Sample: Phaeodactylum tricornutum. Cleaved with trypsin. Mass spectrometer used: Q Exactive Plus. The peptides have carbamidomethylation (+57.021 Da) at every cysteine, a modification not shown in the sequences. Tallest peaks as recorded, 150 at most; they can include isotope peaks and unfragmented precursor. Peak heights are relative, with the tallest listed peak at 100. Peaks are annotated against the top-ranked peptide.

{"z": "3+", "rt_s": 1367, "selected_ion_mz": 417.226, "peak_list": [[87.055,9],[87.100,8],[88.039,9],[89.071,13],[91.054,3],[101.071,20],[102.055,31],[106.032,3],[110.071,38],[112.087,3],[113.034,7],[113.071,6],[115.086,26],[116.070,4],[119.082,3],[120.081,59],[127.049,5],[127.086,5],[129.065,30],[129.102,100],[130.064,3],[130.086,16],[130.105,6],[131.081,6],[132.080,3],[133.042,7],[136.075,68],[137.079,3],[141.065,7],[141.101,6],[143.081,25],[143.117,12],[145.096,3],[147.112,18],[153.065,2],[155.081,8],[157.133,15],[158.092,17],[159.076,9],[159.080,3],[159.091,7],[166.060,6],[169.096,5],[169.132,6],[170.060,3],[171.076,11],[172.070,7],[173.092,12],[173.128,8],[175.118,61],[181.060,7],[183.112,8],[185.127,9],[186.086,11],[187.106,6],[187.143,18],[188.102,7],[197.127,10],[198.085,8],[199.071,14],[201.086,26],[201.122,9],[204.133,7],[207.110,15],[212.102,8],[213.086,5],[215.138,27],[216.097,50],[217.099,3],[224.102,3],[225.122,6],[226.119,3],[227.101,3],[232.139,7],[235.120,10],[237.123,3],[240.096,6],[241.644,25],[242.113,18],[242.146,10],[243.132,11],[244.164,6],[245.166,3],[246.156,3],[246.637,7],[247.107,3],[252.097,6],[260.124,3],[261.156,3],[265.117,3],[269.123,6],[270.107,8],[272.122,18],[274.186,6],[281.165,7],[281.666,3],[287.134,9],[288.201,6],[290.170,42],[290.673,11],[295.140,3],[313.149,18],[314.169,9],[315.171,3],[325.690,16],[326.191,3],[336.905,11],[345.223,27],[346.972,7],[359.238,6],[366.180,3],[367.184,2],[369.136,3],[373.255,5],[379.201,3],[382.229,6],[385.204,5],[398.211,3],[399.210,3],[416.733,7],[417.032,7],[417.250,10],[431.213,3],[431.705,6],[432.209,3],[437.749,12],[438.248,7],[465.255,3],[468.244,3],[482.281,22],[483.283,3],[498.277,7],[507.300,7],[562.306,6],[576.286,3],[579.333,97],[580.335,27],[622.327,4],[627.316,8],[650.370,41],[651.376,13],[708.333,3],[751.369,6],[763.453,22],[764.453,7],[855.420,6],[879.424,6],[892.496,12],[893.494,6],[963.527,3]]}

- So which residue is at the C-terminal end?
  It is arginine (R).

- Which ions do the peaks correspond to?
  87.055,imm. N
102.055,imm. E
110.071,imm. H
112.087,imm. R-NH3
158.092,y1-NH3
175.118,y1
188.102,a2
198.085,b2-H2O
199.071,b2-NH3
216.097,b2
217.099,b2 M+1
241.644,y4++
242.146,y4++ M+1
269.123,b3-H2O
270.107,b3-NH3
272.122,internal AAE
287.134,b3
288.201,y2
290.170,y5++
290.673,y5++ M+1
314.169,internal AEL
315.171,internal AEL M+1
325.690,y6++
326.191,y6++ M+1
345.223,y3
382.229,y7++
385.204,internal AAEL
437.749,y8-H2O++
438.248,y8-H2O++ M+1
465.255,y4-NH3
482.281,y4
483.283,y4 M+1
562.306,y5-NH3
579.333,y5
580.335,y5 M+1
650.370,y6
651.376,y6 M+1
763.453,y7
764.453,y7 M+1
892.496,y8
893.494,y8 M+1
963.527,y9

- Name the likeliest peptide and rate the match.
  TNAAELAPHGIR
Confidence in the match: near certain, 99%

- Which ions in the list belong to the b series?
  b2 and b3.

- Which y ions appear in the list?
  y1, y2, y3, y4, y5, y6, y7, y8 and y9.

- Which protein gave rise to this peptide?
  Ketoreductase domain-containing protein (PTTT1_LOCUS50457, A0A8J9TMW8), residues 226 to 237.

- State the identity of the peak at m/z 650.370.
  m/z 650.370 is identified as y6, representing the last 6 residues (APHGIR), charge 1+.